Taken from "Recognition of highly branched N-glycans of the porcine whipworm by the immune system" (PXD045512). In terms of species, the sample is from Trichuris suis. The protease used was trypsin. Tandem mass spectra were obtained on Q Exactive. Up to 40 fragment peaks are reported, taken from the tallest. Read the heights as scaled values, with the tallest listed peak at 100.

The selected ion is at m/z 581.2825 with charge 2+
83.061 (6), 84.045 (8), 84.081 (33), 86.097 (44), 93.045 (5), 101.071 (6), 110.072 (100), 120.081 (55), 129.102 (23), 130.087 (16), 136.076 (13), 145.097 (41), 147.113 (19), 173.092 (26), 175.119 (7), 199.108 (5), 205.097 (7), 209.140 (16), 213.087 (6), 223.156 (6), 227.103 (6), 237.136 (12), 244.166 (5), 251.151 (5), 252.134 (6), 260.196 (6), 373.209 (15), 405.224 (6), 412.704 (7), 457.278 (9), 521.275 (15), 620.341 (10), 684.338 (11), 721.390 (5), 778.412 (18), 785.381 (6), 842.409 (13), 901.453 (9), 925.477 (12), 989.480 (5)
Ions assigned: 147.113 = y1 +K | 260.196 = y2 +L | 521.275 = y5 +GGM(+15.99) | 684.338 = y6 +Y | 785.381 = y7 +T | 842.409 = y8 +G | 989.480 = y9 +F | 173.092 = b2 +TA | 129.102 = y1-H2O | 130.087 = y1-NH3 | 457.278 = y5-CH4SO | 620.341 = y6-CH4SO | 721.390 = y7-CH4SO | 778.412 = y8-CH4SO | 412.704 = y8-H2O^2+ | 925.477 = y9-CH4SO | 145.097 = a2 | 205.097 = int. FG | 84.081 = immonium K-NH3 | 86.097 = immonium L/I | 120.081 = immonium F | 136.076 = immonium Y
Peptide: TAFGTYGGM(+15.99)LK (0.99)
Mods: oxidation on M9
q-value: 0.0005
Protein: Acetyl-CoA C-acetyltransferase (M513_10372, A0A085NEL3)
Position in protein: 15-25
Order not shown by the fragments: T1-A2, G7-M9